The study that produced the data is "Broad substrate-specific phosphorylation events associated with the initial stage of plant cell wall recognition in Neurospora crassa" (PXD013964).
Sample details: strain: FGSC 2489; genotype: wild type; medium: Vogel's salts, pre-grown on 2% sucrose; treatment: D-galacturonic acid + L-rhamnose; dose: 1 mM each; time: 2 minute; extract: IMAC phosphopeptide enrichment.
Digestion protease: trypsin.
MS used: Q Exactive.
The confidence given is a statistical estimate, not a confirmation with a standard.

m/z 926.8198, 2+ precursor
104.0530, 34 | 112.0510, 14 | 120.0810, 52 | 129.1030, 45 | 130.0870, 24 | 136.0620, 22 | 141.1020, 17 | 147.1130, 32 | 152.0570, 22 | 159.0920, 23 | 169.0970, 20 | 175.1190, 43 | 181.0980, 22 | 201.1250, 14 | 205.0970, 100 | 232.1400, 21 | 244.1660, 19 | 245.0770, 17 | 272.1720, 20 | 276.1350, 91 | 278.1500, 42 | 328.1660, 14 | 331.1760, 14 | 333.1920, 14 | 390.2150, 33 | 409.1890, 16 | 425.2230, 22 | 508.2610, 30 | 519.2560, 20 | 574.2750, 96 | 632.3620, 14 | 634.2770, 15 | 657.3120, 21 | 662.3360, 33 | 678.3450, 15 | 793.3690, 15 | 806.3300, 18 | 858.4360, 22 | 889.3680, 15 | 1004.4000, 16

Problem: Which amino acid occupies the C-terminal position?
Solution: Lysine, written K.

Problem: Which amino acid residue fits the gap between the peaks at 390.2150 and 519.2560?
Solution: The interval measures 129.0410 and matches glutamate (E), residue mass 129.0426.

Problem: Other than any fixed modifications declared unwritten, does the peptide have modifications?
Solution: Yes, this peptide has phosphorylation on T9.

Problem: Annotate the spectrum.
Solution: 147.11: y1 +K; 333.19: y2 +W; 390.22: y3 +G; 519.26: y4 +E; 634.28: y5 +D; 806.33: y7 +GD; 205.10: b2 +FG; 276.14: b3 +A; 129.10: y1-H2O; 130.09: y1-NH3; 889.37: y8-H3PO4; 1004.40: y9-H3PO4; 245.08: internal-DE; 104.05: M immonium; 120.08: F immonium; 159.09: W immonium

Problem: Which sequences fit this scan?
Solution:
  FGAMNDDDT[Phospho]GDDEGWK | almost certain, 99%